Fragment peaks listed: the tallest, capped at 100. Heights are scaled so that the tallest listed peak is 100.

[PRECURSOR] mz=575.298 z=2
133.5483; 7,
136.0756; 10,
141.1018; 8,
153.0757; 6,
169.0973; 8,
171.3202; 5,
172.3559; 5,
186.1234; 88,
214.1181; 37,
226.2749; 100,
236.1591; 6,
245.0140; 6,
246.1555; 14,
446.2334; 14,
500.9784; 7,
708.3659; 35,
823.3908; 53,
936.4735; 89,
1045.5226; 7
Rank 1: NVIDYVAEAR
Confidence in the match: near certain, 99%
Molecular formula: C50H80N14O17
Intensity explained: 67%
Bonds covered: 5 of 9
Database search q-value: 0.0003
Protein's organism: Chlamydomonas reinhardtii
Neutral mass: 1148.581 Da
Order not fixed by the main ion series: N1-V2, Y5-V6, A7-E8, A9-R10
Fragment assignments: {"136.0756": "imm. Y", "186.1234": "a2", "214.1181": "b2", "246.1555": "y2", "446.2334": "y4", "708.3659": "y6", "823.3908": "y7", "936.4735": "y8"}

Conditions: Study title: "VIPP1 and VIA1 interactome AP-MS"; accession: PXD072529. The study covers Synechocystis sp. PCC 6803 and Chlamydomonas reinhardtii. Sample conditions: extract: co-immunoprecipitation eluate, in-gel trypsin digest. Digested with trypsin. For these spectra the fragmentation method was HCD.